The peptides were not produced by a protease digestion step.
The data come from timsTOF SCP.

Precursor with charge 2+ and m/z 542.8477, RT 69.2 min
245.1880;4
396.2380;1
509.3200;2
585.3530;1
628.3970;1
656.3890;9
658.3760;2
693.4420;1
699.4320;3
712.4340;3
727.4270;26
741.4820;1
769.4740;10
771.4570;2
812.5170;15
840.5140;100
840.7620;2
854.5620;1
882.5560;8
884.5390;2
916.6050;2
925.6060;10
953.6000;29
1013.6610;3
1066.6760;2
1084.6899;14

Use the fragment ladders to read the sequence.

From precursor m/z 542.8477 and charge 2+, the neutral mass comes to 1083.681 Da.

y ladder, read from the C-terminal end, beginning with water plus a proton (19.018):
y2 245.1880: +226.1702 = a mass that would fit L/I + L/I
y? 916.6050: +671.4170 = residues left unassigned
y? 1013.6610: +97.0560 = P
Taking the last y ion from MH+ leaves 71.03 = A

b series, read from the N-terminus, starting from a proton (1.007):
b? 396.2380: +395.2307 = residues left unassigned
b? 509.3200: +113.0820 = L/I
b? 656.3890: +147.0690 = F
b? 727.4270: +71.0380 = A
b? 840.5140: +113.0870 = L/I
b? 953.6000: +113.0860 = L/I
From the end of the b ladder to the whole peptide (MH+, less water): 113.08 = L/I

Joining the ladders at b 396.2380 and y 916.6050: 227.15 = a gap, perhaps A + R, or K + V

Partial sequence: AP(227.15 Da)LFALLL. Each L may be isoleucine.

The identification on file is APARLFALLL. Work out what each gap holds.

- AR: calculated 227.138, observed 227.15
Its calculated mass is 1083.680 Da, and the precursor gives 1083.681.

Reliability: 99%
Fragment matches: 245.1880 [y2 +LL], 916.6050 [y8], 1013.6610 [y9 +P], 396.2380 [b4], 509.3200 [b5 +L], 656.3890 [b6 +F], 727.4270 [b7 +A], 840.5140 [b8 +L], 953.6000 [b9 +L], 628.3970 [a6], 699.4320 [a7], 812.5170 [a8], 925.6060 [a9], 1084.6899 [p], 585.3530 [int. PARLF]